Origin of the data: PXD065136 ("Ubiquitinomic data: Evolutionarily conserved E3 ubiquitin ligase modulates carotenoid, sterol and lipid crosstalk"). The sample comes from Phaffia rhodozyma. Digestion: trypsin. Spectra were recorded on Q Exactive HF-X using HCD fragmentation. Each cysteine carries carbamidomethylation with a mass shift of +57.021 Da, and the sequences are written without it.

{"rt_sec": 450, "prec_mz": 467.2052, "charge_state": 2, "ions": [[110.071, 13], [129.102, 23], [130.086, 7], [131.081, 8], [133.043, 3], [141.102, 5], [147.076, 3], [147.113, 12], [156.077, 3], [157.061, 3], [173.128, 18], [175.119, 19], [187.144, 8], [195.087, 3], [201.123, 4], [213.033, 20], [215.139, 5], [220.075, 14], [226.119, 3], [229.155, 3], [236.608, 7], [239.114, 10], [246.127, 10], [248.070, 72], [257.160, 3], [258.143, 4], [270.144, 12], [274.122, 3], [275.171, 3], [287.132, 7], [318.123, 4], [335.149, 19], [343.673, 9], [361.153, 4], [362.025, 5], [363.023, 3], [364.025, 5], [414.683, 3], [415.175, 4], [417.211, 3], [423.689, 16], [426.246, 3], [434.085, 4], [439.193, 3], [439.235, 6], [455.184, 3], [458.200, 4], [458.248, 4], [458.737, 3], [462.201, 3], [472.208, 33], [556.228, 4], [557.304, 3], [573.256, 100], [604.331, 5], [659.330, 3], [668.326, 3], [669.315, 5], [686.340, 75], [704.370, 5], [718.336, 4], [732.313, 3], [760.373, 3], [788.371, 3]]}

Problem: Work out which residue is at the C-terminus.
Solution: Arginine (R)

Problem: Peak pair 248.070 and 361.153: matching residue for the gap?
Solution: Delta = 113.083; match: leucine or isoleucine (L/I) (residue mass 113.084).

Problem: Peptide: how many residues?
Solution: Residues: 7.

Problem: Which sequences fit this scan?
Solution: SCITHCR (99%)

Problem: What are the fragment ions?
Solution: 110.071 is imm. H; 133.043 is imm. C(cam); 175.119 is y1; 187.144 is IT-CO internal; 215.139 is IT internal; 220.075 is a2; 239.114 is TH internal; 246.127 is CI-CO internal; 248.070 is b2; 274.122 is CI internal; 287.132 is y4²⁺; 318.123 is y2-NH3; 335.149 is y2; 343.673 is y5²⁺; 361.153 is b3; 414.683 is y6-H2O²⁺; 415.175 is y6-NH3²⁺; 423.689 is y6²⁺; 455.184 is y3-NH3; 458.200 is precursor-H2O²⁺; 462.201 is b4; 472.208 is y3; 556.228 is y4-NH3; 573.256 is y4; 668.326 is y5-H2O; 669.315 is y5-NH3; 686.340 is y5